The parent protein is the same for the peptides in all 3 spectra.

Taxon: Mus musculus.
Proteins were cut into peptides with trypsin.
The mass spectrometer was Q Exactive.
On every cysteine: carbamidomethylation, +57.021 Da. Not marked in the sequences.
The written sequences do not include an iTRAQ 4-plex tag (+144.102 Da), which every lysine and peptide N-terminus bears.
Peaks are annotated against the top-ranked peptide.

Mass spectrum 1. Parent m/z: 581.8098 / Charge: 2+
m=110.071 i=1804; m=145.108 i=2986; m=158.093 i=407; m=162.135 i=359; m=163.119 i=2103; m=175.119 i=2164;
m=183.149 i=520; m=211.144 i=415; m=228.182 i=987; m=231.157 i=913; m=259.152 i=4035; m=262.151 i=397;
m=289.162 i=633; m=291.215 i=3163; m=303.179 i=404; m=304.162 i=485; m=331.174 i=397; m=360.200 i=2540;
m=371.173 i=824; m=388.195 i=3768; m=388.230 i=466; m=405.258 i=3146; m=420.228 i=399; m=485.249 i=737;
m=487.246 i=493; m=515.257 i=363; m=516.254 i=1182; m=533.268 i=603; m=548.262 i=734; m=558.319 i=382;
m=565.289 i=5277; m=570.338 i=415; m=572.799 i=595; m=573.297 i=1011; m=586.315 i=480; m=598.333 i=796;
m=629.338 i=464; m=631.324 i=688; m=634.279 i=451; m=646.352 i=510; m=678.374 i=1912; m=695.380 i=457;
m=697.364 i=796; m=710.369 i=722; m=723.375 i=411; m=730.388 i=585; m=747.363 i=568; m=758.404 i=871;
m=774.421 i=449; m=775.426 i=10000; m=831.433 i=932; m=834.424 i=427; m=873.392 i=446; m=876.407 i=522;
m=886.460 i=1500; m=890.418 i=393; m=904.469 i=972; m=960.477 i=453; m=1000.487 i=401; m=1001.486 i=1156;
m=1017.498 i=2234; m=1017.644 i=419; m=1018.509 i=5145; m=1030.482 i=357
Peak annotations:
whole tag: 145.108
int PL-CO: 183.149
int PL: 211.144
a1: 231.157
b1: 259.152
y1: 291.215
y4-NH3^2+: 331.174
a2: 360.200
b2-NH3: 371.173
b2: 388.195
y2-NH3: 388.230
y2: 405.258
b3: 485.249
y3-NH3: 548.262
y3: 565.289
a4: 570.338
parent-NH3^2+: 573.297
b4: 598.333
y4: 678.374
y5-NH3: 758.404
y5: 775.426
y6-H2O: 886.460
y6: 904.469
Shortlist:
  NEPLCNK (prob. 99%)

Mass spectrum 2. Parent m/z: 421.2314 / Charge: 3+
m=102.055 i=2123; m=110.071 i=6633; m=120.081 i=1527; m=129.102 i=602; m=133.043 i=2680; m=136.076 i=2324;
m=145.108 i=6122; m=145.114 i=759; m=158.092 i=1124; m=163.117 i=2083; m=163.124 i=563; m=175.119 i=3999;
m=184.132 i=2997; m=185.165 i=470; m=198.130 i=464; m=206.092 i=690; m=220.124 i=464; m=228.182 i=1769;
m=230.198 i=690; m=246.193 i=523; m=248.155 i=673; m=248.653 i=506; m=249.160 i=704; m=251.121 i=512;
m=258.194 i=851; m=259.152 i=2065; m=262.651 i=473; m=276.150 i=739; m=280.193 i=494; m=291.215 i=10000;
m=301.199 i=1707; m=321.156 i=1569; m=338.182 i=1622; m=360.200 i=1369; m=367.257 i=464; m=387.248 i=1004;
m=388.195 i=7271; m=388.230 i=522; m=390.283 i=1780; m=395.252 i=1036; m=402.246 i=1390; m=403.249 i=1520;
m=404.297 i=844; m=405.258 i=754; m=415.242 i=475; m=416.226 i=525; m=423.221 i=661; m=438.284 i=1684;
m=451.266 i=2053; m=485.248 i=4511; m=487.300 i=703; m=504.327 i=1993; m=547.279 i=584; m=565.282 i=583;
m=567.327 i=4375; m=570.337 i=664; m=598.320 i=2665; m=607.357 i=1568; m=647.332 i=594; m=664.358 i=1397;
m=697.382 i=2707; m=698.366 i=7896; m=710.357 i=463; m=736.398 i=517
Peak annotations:
Imm-E: 102.055
Imm-C(cam): 133.043
whole tag: 145.108
b1: 259.152
a2: 360.200
b2: 388.195
y2: 390.283
b3: 485.248
y3-NH3: 487.300
y3: 504.327
int CNK: 547.279
y4-NH3: 647.332
y4: 664.358
Shortlist:
  NEPLCNKV (prob. 99%)

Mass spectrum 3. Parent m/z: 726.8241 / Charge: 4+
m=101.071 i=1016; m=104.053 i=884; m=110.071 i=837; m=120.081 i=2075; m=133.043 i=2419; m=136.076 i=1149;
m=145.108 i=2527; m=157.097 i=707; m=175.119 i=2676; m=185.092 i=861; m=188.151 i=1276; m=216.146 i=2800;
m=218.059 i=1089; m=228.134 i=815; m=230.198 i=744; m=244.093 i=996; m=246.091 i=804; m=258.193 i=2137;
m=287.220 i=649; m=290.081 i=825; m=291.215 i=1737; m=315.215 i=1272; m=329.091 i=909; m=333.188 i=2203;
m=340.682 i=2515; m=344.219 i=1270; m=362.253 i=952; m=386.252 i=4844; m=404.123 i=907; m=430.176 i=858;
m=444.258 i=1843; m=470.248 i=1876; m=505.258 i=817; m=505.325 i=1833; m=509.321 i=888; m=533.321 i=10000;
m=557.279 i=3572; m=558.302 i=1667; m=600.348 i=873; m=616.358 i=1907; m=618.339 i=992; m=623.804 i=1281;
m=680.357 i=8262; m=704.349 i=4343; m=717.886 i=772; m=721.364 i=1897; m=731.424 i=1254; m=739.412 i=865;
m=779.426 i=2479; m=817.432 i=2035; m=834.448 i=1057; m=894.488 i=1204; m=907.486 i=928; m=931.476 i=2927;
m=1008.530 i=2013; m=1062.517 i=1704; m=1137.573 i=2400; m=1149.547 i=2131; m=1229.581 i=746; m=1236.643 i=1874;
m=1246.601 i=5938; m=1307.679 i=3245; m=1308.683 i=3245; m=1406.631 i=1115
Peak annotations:
Imm-Q: 101.071
Imm-M: 104.053
Imm-H: 110.071
Imm-F: 120.081
Imm-C(cam): 133.043
whole tag: 145.108
int PS-CO: 157.097
y1: 175.119
int PS: 185.092
int GC: 218.059
int VQ: 228.134
a1: 230.198
int EN: 244.093
int NM: 246.091
b1: 258.193
int CE: 290.081
y3: 333.188
b2: 386.252
int CEN: 404.123
int PSMN: 430.176
y4: 470.248
a3: 505.325
b3: 533.321
y5: 557.279
b4-CH4SO: 616.358
y11^2+: 623.804
b4: 680.357
y6: 704.349
b5: 779.426
y7: 817.432
b6: 907.486
y8: 931.476
y9: 1062.517
y10: 1149.547
y11-NH3: 1229.581
y11: 1246.601
y12: 1406.631
Shortlist:
  LQFM(+15.99)VQGCENMCPSMNLFSHGTR (prob. 99%)

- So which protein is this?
  Acrosomal protein SP-10 (Acrv1, P50289).

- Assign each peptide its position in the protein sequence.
  LQFMVQGCENMCPSMNLFSHGTR (224-246), NEPLCNK (254-260), NEPLCNKV (254-261).

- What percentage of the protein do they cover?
  The coverage comes to 31 of 261 residues, or 12%.